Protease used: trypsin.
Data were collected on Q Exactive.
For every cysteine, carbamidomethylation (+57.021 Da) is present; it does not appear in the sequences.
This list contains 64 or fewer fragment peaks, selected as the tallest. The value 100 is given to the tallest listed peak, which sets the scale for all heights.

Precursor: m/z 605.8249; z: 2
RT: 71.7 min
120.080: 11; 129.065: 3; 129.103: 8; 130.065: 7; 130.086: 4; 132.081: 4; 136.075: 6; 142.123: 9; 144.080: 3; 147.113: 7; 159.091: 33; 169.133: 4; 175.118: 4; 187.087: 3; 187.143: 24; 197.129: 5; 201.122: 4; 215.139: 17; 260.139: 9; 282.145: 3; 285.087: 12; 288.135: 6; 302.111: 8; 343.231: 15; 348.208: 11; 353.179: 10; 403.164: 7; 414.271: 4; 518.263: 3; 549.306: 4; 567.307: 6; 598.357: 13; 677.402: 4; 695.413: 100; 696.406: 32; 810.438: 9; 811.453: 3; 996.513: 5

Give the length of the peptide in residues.
Residue count: 11.

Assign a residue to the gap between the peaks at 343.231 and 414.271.
Delta = 71.040; match: alanine (A) (residue mass 71.037).

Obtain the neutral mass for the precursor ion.
It is 1209.635 Da, since (m/z − 1.00728) × 2 gives that value.

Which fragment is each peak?
y1 147.113, y3 343.231, y4 414.271, y6 598.357, y7 695.413, y7²⁺ 348.208, y8 810.438, y9 996.513, b2 215.139, y1-H2O 129.103, y1-NH3 130.086, y7-H2O 677.402, b2-H2O 197.129, a2 187.143, int(TW-CO) 260.139, int(PPS) 282.145, int(TW) 288.135, int(WD) 302.111, int(PPSA) 353.179, int(TWD) 403.164, int(PPSAPV) 549.306, imm. W 159.091

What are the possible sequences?
1. ITWDPPSAPVK (prob. 0.99)

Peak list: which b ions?
b2.

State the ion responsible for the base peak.
m/z 695.413, ion y7, the last 7 residues (PPSAPVK), charge 1+.